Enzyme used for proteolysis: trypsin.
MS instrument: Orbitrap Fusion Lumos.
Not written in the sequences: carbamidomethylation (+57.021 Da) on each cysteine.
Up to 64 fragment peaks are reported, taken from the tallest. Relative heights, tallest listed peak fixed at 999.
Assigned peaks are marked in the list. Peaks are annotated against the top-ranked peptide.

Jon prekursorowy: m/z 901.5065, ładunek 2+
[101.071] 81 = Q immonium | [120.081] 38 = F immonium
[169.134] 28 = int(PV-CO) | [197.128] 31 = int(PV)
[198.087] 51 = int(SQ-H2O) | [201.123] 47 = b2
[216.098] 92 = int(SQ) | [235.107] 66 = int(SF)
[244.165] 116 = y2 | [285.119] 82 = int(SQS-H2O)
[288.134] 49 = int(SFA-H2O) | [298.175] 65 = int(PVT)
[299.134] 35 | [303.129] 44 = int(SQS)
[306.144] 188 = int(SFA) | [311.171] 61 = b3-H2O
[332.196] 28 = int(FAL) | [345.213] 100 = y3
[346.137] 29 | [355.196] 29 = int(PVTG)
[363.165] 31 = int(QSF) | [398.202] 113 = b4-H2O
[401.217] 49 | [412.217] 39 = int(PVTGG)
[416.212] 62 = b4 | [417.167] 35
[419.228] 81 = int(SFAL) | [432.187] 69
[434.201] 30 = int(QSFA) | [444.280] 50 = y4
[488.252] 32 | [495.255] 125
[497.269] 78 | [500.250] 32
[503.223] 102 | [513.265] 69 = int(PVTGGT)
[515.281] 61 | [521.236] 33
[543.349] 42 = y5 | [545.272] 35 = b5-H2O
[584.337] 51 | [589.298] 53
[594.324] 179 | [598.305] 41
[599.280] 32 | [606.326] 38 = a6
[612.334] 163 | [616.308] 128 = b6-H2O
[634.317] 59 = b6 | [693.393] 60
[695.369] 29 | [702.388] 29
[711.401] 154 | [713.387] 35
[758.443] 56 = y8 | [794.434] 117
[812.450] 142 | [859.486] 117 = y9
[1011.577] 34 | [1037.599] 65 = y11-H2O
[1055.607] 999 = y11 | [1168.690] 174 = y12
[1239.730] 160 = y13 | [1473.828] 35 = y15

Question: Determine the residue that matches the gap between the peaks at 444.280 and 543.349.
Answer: For a gap of 99.069, the match is valine (V), with residue mass 99.068.

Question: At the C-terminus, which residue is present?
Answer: Lysine, i.e. K.

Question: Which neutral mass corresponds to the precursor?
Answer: The expression (m/z − 1.00728) × 2 evaluates to 1800.998 Da.

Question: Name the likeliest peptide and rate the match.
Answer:
1. LSQSFALPVTGGTVVTPK 0.99

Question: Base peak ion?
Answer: The ion y11 gives the peak at m/z 1055.607; it corresponds to the last 11 residues (PVTGGTVVTPK), charge 1+.